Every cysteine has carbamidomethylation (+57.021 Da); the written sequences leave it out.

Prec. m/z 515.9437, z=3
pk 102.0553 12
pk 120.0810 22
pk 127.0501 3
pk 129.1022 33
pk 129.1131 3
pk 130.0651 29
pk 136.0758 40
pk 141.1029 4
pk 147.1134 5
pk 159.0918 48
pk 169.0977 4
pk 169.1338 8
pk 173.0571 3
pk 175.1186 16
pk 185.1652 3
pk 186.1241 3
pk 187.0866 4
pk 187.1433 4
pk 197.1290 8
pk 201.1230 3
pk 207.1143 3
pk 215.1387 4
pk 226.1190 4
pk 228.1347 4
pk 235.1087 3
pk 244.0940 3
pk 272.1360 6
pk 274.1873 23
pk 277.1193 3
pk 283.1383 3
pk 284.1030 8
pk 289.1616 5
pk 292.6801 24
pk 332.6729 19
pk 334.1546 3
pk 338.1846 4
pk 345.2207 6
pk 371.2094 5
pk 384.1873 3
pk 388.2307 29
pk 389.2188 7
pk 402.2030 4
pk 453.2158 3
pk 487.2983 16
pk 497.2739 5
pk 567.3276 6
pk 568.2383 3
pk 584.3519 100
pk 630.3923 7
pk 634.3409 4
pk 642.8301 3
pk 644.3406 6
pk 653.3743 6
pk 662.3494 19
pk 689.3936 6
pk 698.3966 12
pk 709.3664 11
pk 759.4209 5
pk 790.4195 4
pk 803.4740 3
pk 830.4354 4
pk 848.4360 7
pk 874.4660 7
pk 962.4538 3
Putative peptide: GDKTLFWNPVVNR
Confidence in the match: very strong
Also possible: none
Mods: none; Formula: C71H108N20O19; Mass error: -0.4 ppm; Explained intensity: 55%; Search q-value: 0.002; Organism: Saccharomyces cerevisiae; Precursor neutral mass: 1544.809 Da; Termini: one end was not made by the enzyme
Annotated peaks:
pk 102.0553 12 "?"
pk 120.0810 22 "imm(F)"
pk 127.0501 3 "?"
pk 129.1022 33 "?"
pk 129.1131 3 "imm(R)"
pk 130.0651 29 "?"
pk 136.0758 40 "?"
pk 141.1029 4 "?"
pk 147.1134 5 "?"
pk 159.0918 48 "imm(W)"
pk 169.0977 4 "?"
pk 169.1338 8 "internal PV-28"
pk 173.0571 3 "b2"
pk 175.1186 16 "y1"
pk 185.1652 3 "?"
pk 186.1241 3 "?"
pk 187.0866 4 "?"
pk 187.1433 4 "internal TL-28"
pk 197.1290 8 "internal PV"
pk 201.1230 3 "?"
pk 207.1143 3 "?"
pk 215.1387 4 "internal TL"
pk 226.1190 4 "?"
pk 228.1347 4 "?"
pk 235.1087 3 "?"
pk 244.0940 3 "?"
pk 272.1360 6 "y2-17"
pk 274.1873 23 "?"
pk 277.1193 3 "?"
pk 283.1383 3 "b3-18"
pk 284.1030 8 "?"
pk 289.1616 5 "y2"
pk 292.6801 24 "y5(2+)"
pk 332.6729 19 "?"
pk 334.1546 3 "internal FW"
pk 338.1846 4 "?"
pk 345.2207 6 "?"
pk 371.2094 5 "y3-17"
pk 384.1873 3 "b4-18"
pk 388.2307 29 "y3"
pk 389.2188 7 "?"
pk 402.2030 4 "b4"
pk 453.2158 3 "?"
pk 487.2983 16 "y4"
pk 497.2739 5 "b5-18"
pk 567.3276 6 "y5-17"
pk 568.2383 3 "?"
pk 584.3519 100 "y5"
pk 630.3923 7 "?"
pk 634.3409 4 "?"
pk 642.8301 3 "?"
pk 644.3406 6 "b6-18"
pk 653.3743 6 "?"
pk 662.3494 19 "b6"
pk 689.3936 6 "?"
pk 698.3966 12 "y6"
pk 709.3664 11 "?"
pk 759.4209 5 "?"
pk 790.4195 4 "?"
pk 803.4740 3 "?"
pk 830.4354 4 "?"
pk 848.4360 7 "b7"
pk 874.4660 7 "?"
pk 962.4538 3 "?"

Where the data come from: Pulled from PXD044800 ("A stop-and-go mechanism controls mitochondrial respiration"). Taxon: Saccharomyces cerevisiae. Experimental condition: material: mitochondria. Cleaved with trypsin. Instrument | Orbitrap Exploris 480.